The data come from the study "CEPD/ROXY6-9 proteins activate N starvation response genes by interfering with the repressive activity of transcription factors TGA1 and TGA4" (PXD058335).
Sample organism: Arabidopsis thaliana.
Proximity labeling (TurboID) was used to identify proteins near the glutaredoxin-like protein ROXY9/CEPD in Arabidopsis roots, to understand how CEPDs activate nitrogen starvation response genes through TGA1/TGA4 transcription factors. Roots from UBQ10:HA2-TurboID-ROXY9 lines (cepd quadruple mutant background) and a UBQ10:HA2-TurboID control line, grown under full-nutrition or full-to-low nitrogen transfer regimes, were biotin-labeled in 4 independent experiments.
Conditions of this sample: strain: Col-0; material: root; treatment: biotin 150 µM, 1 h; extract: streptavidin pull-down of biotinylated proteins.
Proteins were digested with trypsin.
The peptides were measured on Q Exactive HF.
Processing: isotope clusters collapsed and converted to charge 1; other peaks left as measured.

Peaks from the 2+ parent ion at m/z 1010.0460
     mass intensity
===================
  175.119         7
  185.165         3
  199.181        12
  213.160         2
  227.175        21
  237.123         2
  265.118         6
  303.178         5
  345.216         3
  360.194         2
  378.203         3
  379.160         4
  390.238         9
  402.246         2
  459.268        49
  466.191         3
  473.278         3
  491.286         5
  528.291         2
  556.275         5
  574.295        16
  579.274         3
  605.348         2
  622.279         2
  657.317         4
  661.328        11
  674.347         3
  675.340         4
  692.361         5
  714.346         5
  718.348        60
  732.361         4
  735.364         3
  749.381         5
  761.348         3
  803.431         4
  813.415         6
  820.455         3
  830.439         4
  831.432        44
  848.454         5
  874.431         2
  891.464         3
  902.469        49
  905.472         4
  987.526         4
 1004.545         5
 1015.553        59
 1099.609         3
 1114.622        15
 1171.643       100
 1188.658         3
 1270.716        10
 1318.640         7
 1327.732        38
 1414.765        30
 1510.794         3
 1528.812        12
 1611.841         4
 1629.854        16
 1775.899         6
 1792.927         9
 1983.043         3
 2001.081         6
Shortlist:
  LLYTNSGVGVLALGSN[+0.9840]GVQR | very high
Molecular formula: C88H147N25O29 | Theoretical neutral mass: 2018.0797 Da | Mass error: -1.1 ppm | Share of listed intensity explained: 92% | Neutral mass: 2018.077 Da | Order not shown by the fragments: none
Identified fragments: y_1 = 175.119, VL-CO internal = 185.165, a_2 = 199.181, VL internal = 213.160, b_2 = 227.175, YT-CO internal = 237.123, YT internal = 265.118, y_2 = 303.178, LYT-H2O internal = 360.194, LYT internal = 378.203, YTN internal = 379.160, b_3 = 390.238, y_3 = 402.246, y_4 = 459.268, YTNS internal = 466.191, b_4-H2O = 473.278, b_4 = 491.286, y_5 = 574.295, y_6 = 661.328, b_6-H2O = 674.347, b_6-NH3 = 675.340, b_6 = 692.361, y_7 = 718.348, b_7-NH3 = 732.361, b_7 = 749.381, y_8-H2O = 813.415, a_8 = 820.455, b_8-H2O = 830.439, y_8 = 831.432, b_8 = 848.454, y_9 = 902.469, b_9 = 905.472, b_10 = 1004.545, y_10 = 1015.553, b_11-H2O = 1099.609, y_11 = 1114.622, y_12 = 1171.643, b_12 = 1188.658, y_13 = 1270.716, y_14 = 1327.732, y_15 = 1414.765, y_16-H2O = 1510.794, y_16 = 1528.812, y_17-H2O = 1611.841, y_17 = 1629.854, y_18-NH3 = 1775.899, y_18 = 1792.927